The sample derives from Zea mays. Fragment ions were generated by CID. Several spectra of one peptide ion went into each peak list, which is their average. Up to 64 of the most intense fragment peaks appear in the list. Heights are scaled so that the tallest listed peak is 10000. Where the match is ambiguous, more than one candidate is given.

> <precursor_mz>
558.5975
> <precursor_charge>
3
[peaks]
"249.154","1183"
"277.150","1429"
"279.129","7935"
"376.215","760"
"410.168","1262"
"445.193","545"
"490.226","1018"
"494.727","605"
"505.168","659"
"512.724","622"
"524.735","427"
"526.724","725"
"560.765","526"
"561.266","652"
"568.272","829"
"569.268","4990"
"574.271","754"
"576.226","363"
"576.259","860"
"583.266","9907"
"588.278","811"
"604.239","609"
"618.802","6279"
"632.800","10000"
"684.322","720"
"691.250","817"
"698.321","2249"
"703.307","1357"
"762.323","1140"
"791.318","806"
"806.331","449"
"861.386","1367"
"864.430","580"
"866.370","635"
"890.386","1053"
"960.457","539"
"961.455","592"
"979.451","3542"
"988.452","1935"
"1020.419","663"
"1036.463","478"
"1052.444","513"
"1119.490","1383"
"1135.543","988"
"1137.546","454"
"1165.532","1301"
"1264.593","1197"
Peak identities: {"279.13": "y2+", "410.17": "y3+", "277.15": "b2+", "376.22": "b3+", "864.43": "b7+", "979.45": "b8+", "490.23": "b8++", "1165.53": "b9+", "583.27": "b9++", "1264.59": "b10+", "632.80": "b10++", "698.32": "b11++", "961.46": "b8-H2O+", "574.27": "b9-H2O++", "249.15": "a2+", "1137.55": "a9+", "505.17": "DHHD internal", "576.23": "HHDW internal"}
Top hit: LYVVDHHDWVMPY (99%)
Mods: none | Chemical formula: C80H108N18O20S | Intensity explained: 58% | Bond coverage: 7 of 12 | Order not fixed by the main ion series: L1-Y2, V4-H7, P12-Y13